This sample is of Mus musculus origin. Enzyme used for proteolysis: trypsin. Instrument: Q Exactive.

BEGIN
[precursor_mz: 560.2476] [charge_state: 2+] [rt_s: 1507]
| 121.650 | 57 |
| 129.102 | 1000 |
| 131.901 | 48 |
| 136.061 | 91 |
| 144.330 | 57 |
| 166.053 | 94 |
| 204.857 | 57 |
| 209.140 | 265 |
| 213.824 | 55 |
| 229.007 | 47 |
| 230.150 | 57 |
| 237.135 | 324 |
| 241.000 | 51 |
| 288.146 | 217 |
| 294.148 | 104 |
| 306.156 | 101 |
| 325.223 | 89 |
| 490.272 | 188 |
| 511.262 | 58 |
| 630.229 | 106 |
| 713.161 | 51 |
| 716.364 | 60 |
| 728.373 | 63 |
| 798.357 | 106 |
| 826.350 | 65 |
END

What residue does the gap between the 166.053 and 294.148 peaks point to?
The gap comes to 128.095. The residue that fits is lysine (K), residue mass 128.095.

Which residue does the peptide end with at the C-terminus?
Methionine, M.

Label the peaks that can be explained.
y1 +M(+15.99) 166.05, y2 +K 294.15, y4 +PV 490.27, y6 +PE 716.36, b2 +HV 237.14, b5 +S(+79.97)PE 630.23, b7 +PV 826.35, y2-CH4SO 230.15, b3-H3PO4 306.16, b7-H3PO4 728.37, a2 209.14, a7 798.36, p-H3PO4^2 511.26, internal-PVK 325.22

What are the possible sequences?
HVS(+79.97)PEPVKM(+15.99), 99%

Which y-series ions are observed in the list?
y1, y2, y4 and y6.